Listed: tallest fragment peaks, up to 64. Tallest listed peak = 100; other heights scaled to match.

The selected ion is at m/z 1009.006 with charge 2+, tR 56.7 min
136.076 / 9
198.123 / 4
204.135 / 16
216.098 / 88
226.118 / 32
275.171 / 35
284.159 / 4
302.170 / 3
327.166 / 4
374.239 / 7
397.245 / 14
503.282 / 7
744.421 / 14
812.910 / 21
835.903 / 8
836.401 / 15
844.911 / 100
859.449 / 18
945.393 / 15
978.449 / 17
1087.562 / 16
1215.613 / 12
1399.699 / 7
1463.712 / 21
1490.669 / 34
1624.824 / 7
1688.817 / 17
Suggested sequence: TNIPQTM(+15.99)QDLDLQEVAGK (secure)
Modified residues: oxidation on M7 | Molecular formula: C84H141N23O32S | Matched intensity: 82% | Bonds covered: 11 of 17 | Termini: one end was not made by the enzyme
Labelled peaks: y(15)²⁺ (844.911), b(2) (216.098), y(3) (275.171), internal PQ (226.118), y(13) (1463.712), y(15)-CH4SO²⁺ (812.910), y(8) (859.449), y(15) (1688.817), y(2) (204.135), y(10) (1087.562), y(15)-NH3²⁺ (836.401), y(7) (744.421), y(11) (1215.613), y(15)-H2O²⁺ (835.903), y(15)-CH4SO (1624.824), y(13)-CH4SO (1399.699), y(5) (503.282), y(4) (374.239), internal PQ-CO (198.123), internal PQT (327.166)

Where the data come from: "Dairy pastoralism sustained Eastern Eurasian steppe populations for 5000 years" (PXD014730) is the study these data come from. Ancient dental calculus from individuals at archaeological sites in the Eastern Eurasian steppe was analysed by shotgun proteomics to detect dietary milk proteins. The aim was to date the onset of ruminant and horse dairying across about 5000 years. Protease for the digest: trypsin. Data were collected on Q Exactive.